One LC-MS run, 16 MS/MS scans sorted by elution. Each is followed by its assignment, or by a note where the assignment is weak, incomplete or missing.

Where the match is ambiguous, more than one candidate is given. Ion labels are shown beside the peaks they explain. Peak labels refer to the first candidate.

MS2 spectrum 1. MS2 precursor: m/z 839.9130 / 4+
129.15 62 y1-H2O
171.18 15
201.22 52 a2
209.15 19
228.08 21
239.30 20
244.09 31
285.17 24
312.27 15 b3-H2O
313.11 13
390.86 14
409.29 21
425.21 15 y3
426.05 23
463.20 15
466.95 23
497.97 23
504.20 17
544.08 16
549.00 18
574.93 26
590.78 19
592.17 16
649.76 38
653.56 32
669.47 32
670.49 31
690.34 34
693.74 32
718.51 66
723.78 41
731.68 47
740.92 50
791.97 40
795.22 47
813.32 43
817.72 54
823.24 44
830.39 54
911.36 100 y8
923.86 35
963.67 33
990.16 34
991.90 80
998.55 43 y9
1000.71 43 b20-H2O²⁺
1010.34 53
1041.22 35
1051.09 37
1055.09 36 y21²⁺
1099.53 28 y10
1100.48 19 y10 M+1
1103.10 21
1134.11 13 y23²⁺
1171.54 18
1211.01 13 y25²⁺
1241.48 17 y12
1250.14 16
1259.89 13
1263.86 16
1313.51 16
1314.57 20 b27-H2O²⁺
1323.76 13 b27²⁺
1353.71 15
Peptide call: EVTGQEYKPGSATAQKPASSPAATSSNTALYDK via the M+1 peak
Match probability: 0.90
Backbone bonds with an ion: 9 of 32 | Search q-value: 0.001

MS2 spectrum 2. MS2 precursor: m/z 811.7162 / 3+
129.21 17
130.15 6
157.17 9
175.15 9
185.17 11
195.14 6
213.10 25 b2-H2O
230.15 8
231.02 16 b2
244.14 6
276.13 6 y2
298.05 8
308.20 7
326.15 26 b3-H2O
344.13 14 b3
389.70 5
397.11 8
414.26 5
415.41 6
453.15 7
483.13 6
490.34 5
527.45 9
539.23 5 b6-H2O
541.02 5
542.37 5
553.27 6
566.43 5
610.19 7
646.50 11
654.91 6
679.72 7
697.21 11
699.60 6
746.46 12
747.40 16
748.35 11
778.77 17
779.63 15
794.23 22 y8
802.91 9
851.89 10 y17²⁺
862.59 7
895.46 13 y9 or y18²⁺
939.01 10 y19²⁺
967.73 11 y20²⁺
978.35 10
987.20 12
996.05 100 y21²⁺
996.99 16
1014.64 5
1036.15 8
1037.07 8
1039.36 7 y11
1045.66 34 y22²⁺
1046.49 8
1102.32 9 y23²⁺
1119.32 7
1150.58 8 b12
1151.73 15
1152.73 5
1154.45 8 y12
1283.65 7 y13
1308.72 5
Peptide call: ETLVGGSSGFSKEN(deam)GSTSSSSAVEK
Match probability: 0.95
Error: +3.2 ppm | Backbone bonds with an ion: 11 of 24 | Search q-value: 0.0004

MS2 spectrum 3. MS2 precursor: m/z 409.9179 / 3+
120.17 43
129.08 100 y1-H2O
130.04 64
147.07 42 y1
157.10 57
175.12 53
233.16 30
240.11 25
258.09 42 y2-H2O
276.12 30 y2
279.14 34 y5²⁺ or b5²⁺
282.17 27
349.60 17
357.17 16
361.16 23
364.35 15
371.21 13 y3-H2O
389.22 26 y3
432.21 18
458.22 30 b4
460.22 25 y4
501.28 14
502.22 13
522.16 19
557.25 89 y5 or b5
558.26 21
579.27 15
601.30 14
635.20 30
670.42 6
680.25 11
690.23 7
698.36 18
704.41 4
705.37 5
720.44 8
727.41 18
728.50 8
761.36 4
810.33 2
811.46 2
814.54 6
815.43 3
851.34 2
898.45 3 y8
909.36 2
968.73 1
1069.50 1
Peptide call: TVKEVLPALEK via the M+1 peak
Match probability: 0.99
Backbone bonds with an ion: 6 of 10 | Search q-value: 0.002

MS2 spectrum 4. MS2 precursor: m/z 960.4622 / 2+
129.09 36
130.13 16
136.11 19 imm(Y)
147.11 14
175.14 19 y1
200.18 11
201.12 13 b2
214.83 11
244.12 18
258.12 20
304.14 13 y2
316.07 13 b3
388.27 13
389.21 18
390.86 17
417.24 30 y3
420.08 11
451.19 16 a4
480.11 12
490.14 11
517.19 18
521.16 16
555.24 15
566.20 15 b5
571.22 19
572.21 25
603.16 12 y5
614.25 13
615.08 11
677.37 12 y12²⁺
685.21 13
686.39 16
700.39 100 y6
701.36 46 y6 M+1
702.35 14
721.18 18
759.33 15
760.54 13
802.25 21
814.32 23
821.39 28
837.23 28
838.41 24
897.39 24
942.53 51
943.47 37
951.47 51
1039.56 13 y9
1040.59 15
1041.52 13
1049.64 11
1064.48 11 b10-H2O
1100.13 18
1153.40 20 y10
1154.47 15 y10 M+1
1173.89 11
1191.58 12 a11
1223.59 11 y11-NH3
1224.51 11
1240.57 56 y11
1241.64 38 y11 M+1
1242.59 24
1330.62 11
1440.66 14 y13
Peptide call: LSDYSISNTTHPADLER via the M+1 peak
Match probability: 0.99
Backbone bonds with an ion: 12 of 16 | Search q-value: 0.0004

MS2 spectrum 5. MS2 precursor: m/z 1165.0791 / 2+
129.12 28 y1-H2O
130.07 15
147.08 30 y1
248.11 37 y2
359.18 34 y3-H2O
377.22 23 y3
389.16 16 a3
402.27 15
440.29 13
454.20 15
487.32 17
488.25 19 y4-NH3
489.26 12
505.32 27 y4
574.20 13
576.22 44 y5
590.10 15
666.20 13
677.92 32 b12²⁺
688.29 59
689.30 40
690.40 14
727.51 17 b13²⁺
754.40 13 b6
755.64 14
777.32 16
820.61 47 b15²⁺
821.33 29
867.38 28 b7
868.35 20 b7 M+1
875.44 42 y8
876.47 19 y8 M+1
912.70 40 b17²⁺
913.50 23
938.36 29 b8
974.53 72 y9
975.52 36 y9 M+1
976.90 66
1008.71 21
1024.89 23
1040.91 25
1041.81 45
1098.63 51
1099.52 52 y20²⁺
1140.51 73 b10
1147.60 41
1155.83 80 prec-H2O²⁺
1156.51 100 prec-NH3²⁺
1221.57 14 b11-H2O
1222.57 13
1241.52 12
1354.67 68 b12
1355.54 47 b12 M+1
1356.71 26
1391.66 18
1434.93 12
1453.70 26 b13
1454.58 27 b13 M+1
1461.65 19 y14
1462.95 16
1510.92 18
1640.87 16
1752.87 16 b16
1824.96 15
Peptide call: MREHSLLASDVDVGELAQETK via the M+1 peak
Match probability: 0.99
Backbone bonds with an ion: 13 of 20 | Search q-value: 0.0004

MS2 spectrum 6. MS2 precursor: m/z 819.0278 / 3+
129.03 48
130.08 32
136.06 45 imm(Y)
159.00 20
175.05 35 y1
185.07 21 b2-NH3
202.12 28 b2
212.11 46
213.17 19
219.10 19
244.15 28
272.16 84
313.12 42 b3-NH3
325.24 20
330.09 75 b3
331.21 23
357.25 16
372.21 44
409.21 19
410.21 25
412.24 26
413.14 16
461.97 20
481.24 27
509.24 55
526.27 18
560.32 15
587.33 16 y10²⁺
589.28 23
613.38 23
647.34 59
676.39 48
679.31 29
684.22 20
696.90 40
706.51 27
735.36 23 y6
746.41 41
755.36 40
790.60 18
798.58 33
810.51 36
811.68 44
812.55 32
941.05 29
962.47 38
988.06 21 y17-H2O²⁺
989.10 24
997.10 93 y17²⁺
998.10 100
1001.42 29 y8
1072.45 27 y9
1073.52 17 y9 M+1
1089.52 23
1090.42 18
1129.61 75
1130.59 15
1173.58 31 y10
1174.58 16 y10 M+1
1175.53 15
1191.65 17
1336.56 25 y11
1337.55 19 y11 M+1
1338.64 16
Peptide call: SNQMPNLSNMYTAEHTAMQER via the M+2 peak
Match probability: 0.90
Backbone bonds with an ion: 9 of 20 | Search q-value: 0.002

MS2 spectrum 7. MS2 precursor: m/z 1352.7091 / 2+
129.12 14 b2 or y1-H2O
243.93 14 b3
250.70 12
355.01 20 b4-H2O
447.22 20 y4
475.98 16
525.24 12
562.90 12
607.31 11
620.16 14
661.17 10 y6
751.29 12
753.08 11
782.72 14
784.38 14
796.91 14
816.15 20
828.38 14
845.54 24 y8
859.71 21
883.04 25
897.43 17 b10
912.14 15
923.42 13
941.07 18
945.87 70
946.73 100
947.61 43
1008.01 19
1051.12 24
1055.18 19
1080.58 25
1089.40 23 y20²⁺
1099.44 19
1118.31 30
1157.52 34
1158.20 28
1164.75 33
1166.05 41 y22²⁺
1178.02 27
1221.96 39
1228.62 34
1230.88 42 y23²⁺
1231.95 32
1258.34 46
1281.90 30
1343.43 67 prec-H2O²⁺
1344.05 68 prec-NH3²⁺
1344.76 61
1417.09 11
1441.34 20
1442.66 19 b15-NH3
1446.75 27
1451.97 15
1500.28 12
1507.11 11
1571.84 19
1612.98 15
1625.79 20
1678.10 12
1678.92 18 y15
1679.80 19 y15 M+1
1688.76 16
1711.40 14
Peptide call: AGDEPGVTLGQPHLSRQDLATLNVSK via the M+1 peak
Match probability: 0.75

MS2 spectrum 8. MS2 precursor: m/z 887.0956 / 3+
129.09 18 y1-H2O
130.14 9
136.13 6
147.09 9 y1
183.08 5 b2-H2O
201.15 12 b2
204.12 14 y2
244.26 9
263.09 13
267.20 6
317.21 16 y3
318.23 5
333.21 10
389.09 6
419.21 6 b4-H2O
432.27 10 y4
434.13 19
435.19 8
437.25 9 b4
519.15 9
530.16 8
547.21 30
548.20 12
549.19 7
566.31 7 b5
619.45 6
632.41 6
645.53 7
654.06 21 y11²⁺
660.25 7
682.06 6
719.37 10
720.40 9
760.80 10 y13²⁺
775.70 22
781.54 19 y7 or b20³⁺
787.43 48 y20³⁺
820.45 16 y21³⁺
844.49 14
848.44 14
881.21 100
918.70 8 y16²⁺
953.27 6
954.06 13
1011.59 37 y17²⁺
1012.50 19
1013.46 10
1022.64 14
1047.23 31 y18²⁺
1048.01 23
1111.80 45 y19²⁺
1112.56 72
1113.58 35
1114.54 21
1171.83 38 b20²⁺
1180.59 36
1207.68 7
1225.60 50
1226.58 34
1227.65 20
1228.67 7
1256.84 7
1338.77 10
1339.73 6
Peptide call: EAVHEAWAEDVDRRVNFAMDIGK via the M+1 peak
Match probability: 0.90
Other candidates: EAVHEAWAEDVDRRVN(deam)FAMDIGK, probability 0.10
Either deamidation, or the instrument picked a heavier isotope.
Backbone bonds with an ion: 12 of 22 | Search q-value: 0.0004

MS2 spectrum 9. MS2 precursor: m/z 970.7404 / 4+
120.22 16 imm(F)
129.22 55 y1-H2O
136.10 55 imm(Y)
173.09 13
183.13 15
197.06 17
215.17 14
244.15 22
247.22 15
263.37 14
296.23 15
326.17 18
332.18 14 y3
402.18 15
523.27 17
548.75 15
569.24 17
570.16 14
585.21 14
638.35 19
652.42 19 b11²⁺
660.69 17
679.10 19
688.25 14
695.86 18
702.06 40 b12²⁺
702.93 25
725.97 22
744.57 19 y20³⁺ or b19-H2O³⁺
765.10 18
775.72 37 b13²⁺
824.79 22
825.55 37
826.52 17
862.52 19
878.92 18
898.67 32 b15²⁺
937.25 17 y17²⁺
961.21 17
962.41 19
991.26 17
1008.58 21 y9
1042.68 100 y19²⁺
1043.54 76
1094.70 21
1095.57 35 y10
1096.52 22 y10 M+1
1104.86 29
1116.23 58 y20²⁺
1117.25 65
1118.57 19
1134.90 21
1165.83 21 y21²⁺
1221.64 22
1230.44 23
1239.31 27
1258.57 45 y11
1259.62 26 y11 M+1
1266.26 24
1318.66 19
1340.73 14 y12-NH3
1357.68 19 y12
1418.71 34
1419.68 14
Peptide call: YKNTEEKPIEAVFVFPLDQDSAVYSFEATVEGKK via the M+1 peak
Match probability: 0.90
Backbone bonds with an ion: 11 of 33

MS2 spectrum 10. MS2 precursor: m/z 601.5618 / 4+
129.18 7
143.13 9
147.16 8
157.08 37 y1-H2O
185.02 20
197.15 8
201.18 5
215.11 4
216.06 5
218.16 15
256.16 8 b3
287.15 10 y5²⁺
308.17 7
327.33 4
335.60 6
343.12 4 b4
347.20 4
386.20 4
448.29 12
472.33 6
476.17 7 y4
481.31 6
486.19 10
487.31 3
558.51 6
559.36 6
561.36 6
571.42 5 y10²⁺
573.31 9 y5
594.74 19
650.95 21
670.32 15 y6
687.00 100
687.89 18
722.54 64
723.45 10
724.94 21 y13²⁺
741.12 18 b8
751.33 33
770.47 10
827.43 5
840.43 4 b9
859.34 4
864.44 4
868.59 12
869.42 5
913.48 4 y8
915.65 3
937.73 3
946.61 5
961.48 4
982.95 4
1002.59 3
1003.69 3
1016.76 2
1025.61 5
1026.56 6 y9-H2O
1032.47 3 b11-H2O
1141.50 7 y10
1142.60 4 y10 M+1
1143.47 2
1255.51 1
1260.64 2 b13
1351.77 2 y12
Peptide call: ASPSSVDPVIPPIPMNEPPPGFR via the M+2 peak
Match probability: 0.99
Backbone bonds with an ion: 11 of 22 | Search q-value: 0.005

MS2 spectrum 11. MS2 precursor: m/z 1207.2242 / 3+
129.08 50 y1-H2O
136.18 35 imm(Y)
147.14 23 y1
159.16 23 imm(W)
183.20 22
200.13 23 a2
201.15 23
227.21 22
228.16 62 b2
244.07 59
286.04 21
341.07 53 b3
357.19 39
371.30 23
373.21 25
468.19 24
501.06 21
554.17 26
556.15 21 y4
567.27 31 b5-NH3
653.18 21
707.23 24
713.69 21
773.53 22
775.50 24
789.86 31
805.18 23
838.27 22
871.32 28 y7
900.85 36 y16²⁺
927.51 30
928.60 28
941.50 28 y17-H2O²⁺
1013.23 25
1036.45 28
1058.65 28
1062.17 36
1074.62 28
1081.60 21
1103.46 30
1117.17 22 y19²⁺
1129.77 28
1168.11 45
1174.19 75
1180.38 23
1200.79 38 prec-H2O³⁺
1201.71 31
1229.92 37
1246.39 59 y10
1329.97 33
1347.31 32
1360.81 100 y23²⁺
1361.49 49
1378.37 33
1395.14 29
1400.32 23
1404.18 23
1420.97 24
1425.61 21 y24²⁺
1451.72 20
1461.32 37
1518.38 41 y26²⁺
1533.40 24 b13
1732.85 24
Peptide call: QVINEGEEPENFFWVGIGAQKPYDEDADYMK via the M+1 peak
Match probability: 0.85
Backbone bonds with an ion: 12 of 30

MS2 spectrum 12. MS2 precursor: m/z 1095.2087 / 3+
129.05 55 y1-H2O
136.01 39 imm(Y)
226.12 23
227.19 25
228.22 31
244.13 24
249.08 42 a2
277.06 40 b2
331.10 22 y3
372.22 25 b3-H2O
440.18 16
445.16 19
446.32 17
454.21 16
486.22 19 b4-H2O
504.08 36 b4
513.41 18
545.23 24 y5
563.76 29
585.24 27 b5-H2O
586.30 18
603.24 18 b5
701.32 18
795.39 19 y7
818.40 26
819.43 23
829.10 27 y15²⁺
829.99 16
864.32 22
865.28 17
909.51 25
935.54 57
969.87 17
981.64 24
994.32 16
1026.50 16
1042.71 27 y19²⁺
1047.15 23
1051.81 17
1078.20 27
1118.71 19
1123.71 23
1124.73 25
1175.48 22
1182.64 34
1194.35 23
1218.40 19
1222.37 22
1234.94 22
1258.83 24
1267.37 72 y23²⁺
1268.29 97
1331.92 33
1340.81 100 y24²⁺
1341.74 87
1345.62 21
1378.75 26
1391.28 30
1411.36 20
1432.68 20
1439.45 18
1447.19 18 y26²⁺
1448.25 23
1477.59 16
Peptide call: EFLNVFGNDYNTPDGTGVRDYIHIVDLAK via the M+1 peak
Match probability: 0.90
Backbone bonds with an ion: 10 of 28 | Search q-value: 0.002

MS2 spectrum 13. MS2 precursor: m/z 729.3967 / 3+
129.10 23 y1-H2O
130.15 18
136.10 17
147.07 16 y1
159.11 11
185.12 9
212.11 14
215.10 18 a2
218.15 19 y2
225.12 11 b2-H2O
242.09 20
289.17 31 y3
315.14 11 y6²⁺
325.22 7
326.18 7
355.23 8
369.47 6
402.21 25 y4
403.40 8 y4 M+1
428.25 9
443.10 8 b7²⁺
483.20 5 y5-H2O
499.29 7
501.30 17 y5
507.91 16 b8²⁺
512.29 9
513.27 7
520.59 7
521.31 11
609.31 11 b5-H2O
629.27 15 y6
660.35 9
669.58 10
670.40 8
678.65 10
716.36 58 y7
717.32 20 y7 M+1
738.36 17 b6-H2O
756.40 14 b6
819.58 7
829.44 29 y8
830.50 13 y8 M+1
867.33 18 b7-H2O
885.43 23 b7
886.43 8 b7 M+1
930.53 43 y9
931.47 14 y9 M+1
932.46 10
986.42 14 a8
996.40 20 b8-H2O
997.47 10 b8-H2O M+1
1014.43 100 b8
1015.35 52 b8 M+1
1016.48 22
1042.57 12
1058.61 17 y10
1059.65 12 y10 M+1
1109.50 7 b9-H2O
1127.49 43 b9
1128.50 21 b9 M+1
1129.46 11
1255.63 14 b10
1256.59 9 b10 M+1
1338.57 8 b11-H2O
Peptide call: ELERVEEEIQTLSQVLAAK via the M+1 peak
Match probability: 0.99
Backbone bonds with an ion: 13 of 18 | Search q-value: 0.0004

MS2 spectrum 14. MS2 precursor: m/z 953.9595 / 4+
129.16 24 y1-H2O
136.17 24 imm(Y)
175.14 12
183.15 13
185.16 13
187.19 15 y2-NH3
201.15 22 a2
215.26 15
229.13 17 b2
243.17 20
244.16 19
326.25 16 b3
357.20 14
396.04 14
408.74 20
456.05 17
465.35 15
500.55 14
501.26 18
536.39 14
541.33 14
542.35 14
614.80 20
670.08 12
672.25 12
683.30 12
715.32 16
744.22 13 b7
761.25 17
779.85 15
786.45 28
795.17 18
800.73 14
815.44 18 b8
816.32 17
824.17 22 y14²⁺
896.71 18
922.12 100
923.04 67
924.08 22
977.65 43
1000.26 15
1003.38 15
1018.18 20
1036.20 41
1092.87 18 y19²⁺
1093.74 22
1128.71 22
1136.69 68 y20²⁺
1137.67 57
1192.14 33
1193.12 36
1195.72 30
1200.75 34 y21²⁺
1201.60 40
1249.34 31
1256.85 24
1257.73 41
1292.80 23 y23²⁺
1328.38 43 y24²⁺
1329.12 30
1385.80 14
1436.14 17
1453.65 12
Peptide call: IDPMSEAAQTLAALQSDVQPVGHDYVEEVRNDEGK via the M+1 peak
Match probability: 0.80
Other candidates: IDPMSEAAQTLAALQSDVQPVGHDYVEEVRN(deam)DEGK, probability 0.10
Either deamidation, or the instrument picked a heavier isotope.

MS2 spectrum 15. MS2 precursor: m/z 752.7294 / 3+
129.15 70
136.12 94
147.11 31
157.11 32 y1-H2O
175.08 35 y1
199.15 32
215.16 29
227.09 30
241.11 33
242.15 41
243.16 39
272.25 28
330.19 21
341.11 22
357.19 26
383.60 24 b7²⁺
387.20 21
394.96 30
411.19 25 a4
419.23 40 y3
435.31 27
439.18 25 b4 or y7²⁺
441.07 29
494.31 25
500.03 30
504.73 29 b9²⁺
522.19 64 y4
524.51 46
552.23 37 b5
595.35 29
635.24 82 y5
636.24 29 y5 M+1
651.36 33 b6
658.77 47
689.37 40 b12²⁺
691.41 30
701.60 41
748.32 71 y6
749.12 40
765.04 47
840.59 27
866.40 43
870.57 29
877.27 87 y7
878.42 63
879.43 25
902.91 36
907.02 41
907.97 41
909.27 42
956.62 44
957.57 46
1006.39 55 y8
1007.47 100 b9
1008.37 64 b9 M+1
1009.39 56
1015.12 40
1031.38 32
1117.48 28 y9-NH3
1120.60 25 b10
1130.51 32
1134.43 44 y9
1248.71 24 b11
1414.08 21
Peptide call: VSDHLVNLELQEELLCMLR via the M+2 peak
Match probability: 0.99
Backbone bonds with an ion: 12 of 18 | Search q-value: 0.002

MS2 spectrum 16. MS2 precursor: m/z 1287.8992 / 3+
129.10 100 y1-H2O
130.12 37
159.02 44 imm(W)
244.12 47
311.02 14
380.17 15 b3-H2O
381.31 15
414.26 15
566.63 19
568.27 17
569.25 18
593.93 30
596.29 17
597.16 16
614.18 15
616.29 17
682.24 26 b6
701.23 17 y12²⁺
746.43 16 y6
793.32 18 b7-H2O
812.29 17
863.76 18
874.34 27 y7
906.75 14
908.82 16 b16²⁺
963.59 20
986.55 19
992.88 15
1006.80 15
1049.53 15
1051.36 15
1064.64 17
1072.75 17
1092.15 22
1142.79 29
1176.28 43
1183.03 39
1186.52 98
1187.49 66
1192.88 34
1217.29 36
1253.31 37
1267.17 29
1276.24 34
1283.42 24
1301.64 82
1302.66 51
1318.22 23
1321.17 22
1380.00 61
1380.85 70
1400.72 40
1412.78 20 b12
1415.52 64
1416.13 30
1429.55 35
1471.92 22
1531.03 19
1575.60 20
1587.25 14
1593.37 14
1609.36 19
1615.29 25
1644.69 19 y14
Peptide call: NPWGQVEWTGAWSDNSSEWNEVDPSEQEDLQ(deam)LK
Match probability: 0.30
Other candidates: NPWGQVEWTGAWSDNSSEWN(deam)EVDPSEQEDLQLK, probability 0.20; NPWGQVEWTGAWSDNSSEWNEVDPSEQ(deam)EDLQLK, probability 0.15; NPWGQVEWTGAWSDN(deam)SSEWNEVDPSEQEDLQLK, probability 0.10
Localization is not certain.

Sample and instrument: The origin of the sample is Xenopus laevis. enzyme=trypsin. Acquired on Orbitrap Fusion with HCD. Fragment masses are of low resolution, good to about 0.5 m/z.